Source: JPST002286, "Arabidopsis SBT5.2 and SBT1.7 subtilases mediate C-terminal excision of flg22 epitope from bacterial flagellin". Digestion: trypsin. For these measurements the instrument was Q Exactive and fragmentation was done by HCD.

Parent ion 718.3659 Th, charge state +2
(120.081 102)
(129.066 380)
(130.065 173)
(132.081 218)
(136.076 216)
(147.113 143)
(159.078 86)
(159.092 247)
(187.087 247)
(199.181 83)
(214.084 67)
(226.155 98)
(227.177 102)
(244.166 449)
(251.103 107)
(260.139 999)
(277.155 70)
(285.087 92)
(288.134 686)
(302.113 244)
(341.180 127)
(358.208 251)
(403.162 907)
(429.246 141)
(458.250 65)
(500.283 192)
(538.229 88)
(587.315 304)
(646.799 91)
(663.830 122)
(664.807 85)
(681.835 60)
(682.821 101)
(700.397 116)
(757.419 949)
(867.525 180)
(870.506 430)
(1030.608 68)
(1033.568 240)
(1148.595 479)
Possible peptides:
1. TWDYLGLSAANPK, 0.99
Modifications: none | Theoretical neutral mass: 1434.7143 Da | Explained intensity: 75% | From protein: Subtilisin-like protease SBT3.6 (SBT3.6, Q8L7I2) | Position in protein: 117-129 | Neutral mass: 1434.717 Da
What each peak is: 136.076 = imm Y | 147.113 = y1 | 159.078 = int SA | 159.092 = imm W | 226.155 = y2-H2O | 244.166 = y2 | 260.139 = a2 | 277.155 = int YL | 288.134 = b2 | 302.113 = int WD | 341.180 = y3-NH3 | 358.208 = y3 | 403.162 = b3 | 429.246 = y4 | 500.283 = y5 | 587.315 = y6 | 700.397 = y7 | 757.419 = y8 | 870.506 = y9 | 1033.568 = y10 | 1148.595 = y11